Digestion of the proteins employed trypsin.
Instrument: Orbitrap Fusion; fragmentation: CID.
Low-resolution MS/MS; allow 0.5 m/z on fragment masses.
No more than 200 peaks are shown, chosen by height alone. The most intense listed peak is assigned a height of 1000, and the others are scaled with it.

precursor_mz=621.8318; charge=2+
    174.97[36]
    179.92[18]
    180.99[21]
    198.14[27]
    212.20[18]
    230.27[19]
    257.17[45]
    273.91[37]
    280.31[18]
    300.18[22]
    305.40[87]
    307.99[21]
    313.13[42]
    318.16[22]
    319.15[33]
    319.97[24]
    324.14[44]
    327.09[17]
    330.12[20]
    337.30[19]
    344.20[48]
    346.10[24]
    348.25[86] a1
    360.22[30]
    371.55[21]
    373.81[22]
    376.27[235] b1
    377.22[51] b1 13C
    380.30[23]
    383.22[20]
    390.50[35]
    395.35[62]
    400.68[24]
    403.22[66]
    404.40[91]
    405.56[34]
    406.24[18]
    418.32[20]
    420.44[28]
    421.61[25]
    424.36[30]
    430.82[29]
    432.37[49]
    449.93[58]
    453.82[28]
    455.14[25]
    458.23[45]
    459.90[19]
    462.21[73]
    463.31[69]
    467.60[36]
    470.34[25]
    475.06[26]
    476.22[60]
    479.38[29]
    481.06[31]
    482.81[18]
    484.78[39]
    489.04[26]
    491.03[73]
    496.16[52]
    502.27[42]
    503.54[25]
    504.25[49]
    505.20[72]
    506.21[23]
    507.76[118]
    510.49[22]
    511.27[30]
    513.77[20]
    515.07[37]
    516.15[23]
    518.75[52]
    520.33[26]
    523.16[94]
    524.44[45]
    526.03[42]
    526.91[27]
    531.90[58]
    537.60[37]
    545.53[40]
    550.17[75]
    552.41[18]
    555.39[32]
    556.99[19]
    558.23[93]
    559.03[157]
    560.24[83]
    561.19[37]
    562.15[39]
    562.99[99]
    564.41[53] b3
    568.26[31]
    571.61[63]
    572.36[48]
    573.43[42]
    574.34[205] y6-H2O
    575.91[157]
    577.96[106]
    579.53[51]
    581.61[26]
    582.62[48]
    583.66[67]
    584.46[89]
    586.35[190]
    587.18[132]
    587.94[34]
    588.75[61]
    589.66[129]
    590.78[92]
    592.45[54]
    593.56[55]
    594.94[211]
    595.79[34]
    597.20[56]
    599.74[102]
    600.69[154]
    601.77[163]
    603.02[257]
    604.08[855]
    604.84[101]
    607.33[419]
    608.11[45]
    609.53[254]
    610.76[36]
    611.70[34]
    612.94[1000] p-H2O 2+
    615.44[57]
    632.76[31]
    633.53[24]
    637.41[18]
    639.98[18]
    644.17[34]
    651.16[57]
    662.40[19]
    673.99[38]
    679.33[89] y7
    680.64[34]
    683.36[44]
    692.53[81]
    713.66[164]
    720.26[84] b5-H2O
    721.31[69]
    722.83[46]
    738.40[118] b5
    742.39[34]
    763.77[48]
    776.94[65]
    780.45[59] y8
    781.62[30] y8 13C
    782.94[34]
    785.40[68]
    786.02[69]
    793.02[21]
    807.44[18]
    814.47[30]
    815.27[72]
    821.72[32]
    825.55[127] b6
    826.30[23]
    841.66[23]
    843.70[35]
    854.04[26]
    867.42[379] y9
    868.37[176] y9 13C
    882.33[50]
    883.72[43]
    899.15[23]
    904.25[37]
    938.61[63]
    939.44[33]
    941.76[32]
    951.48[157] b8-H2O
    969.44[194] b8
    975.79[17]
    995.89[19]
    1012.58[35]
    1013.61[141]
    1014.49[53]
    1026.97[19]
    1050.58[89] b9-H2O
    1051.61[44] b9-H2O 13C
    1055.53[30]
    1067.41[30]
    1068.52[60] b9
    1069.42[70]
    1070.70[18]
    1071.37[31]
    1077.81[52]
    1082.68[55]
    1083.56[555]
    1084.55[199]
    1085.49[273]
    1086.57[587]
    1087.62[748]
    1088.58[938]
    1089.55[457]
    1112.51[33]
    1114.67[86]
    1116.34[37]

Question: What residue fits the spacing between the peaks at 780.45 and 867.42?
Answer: Subtraction gives 86.97, which matches the residue mass of serine (S) (87.03).

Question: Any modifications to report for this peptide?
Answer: Yes, this peptide has a TMTpro tag on the N-terminus.

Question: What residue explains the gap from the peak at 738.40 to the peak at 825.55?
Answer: Difference 87.15, in line with serine (S) (residue mass 87.03).

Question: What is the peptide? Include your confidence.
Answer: (tmtpro)-ASTSSSGSVR
Reliability: 0.99
Other possibilities: none in contention

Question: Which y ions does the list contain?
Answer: y7, y8 and y9.

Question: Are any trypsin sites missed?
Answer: None.